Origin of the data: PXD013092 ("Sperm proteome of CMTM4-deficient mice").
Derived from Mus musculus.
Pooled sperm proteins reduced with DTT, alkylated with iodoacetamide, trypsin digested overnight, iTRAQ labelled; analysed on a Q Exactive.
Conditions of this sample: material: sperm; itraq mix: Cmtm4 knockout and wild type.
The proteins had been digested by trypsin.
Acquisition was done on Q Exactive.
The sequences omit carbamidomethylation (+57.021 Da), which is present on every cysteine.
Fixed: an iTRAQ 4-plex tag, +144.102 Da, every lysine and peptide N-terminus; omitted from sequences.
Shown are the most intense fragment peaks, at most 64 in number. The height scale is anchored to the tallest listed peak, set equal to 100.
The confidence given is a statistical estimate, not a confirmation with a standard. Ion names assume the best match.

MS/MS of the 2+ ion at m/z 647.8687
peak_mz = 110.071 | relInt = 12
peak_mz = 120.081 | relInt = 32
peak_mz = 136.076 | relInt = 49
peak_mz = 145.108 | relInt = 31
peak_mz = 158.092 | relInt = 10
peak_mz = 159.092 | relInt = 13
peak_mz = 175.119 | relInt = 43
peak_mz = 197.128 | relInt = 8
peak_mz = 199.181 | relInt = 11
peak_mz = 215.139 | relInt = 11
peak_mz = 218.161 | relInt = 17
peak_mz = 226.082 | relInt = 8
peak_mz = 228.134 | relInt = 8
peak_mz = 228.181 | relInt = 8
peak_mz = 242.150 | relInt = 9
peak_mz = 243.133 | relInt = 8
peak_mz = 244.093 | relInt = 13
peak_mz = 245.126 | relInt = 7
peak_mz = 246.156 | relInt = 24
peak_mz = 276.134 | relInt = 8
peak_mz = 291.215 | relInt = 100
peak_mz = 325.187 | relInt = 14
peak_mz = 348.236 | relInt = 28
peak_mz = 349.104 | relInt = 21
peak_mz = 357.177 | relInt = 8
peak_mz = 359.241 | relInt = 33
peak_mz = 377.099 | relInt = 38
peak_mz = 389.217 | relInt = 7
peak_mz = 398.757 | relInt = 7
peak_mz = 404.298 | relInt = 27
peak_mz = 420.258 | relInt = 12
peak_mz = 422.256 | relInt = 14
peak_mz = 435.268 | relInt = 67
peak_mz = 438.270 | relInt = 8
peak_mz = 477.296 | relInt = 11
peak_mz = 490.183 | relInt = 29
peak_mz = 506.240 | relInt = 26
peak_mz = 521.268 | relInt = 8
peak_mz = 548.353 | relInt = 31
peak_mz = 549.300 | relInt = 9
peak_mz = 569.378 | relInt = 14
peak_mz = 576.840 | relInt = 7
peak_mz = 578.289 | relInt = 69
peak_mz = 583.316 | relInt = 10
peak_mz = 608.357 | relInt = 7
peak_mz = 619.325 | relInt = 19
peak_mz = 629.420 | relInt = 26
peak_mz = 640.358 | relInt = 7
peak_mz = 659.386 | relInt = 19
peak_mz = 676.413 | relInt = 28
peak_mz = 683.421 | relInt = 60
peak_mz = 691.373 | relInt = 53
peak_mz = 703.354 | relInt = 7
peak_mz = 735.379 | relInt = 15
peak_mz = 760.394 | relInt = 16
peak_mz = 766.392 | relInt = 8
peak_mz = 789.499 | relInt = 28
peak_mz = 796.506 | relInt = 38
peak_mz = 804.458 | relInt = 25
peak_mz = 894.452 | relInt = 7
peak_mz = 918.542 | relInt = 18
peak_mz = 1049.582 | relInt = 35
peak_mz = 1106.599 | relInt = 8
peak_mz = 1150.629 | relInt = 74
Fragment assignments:
175.119,y1 +R
676.413,y5
789.499,y6 +I
918.542,y7 +E
1049.582,y8 +M
246.156,b1 +T
506.240,b3 +ME
619.325,b4 +I
766.392,b5 +F
894.452,b6 +Q
158.092,y1-17
659.386,y5-17
218.161,a1
389.217,int(IFQ)
120.081,imm F
145.108,cleaved tag
Sequence: TMEIFQLLR - 99%
PTMs: only the fixed ones; Chemical formula: C56[13C]3H99N14[15N]O15S; Mass error: -0.6 ppm; Intensity explained: 25%; Backbone bonds with an ion: 7 of 8; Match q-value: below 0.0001; Protein's organism: Mus musculus